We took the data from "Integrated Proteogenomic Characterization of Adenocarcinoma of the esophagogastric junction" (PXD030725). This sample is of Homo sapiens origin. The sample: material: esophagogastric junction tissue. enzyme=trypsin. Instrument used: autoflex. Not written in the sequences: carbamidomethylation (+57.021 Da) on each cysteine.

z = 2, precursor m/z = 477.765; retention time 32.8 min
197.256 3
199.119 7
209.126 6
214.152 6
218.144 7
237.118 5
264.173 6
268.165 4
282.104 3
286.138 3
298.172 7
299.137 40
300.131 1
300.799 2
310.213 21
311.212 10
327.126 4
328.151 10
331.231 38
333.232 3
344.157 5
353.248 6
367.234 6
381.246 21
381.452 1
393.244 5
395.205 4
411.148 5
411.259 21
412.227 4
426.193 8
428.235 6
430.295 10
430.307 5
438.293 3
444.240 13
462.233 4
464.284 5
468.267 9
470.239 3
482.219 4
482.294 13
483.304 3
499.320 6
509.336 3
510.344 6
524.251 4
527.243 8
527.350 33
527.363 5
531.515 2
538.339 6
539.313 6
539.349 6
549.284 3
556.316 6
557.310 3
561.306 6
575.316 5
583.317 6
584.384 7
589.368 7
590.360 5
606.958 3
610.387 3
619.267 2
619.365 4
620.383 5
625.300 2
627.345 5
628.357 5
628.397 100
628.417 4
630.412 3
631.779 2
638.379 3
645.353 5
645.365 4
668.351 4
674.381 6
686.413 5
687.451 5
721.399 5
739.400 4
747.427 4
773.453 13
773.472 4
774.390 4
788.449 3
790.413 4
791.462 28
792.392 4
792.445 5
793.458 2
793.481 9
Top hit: YYTPVLAK
Reliability: 0.99
Modified residues: none
Matched intensity: 46%
Protein's organism: Homo sapiens
Residues whose order the peaks leave open: L6-K8
Fragment annotation:
- 298.172: int. TPV
- 299.137: a2
- 310.213: int. PVL
- 331.231: y3
- 381.246: int. PVLA
- 411.259: int. TPVL
- 430.295: y4
- 527.350: y5
- 610.387: y6-H2O
- 628.397: y6
- 773.453: y7-H2O
- 790.413: b7-H2O
- 791.462: y7